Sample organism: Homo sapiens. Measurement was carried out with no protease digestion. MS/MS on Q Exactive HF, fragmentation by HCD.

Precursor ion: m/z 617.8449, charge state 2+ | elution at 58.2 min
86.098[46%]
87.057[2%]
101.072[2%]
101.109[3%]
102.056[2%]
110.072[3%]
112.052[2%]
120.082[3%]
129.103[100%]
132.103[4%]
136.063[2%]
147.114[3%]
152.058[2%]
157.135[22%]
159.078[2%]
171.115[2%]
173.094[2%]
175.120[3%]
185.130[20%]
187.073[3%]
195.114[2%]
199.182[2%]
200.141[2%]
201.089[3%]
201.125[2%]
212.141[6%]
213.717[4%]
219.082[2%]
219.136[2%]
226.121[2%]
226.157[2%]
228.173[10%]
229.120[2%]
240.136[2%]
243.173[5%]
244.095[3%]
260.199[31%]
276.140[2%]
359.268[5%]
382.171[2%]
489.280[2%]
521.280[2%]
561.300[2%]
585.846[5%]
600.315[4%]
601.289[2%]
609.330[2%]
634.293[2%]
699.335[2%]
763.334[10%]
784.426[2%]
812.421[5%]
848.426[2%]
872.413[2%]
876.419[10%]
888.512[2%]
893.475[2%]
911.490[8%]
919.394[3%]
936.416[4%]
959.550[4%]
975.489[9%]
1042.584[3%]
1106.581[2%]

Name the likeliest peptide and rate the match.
{"KM[Oxidation]ATADEIVKL": "almost certain"}

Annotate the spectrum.
86.098 imm L/I; 260.199 y2; 763.334 b7; 876.419 b8; 975.489 b9; 911.490 b9-CH4SO; 212.141 b2-CH4SO; 812.421 b8-CH4SO; 243.173 y2-NH3; 585.846 parent-CH4SO^2; 359.268 y3; 959.550 y9; 132.103 y1; 101.109 a1; 1042.584 y10-CH4SO; 102.056 imm E; 848.426 a8; 634.293 b6; 888.512 y8; 1106.581 y10; 276.140 b2; 609.330 parent-NH3^2; 699.335 b7-CH4SO; 382.171 b7^2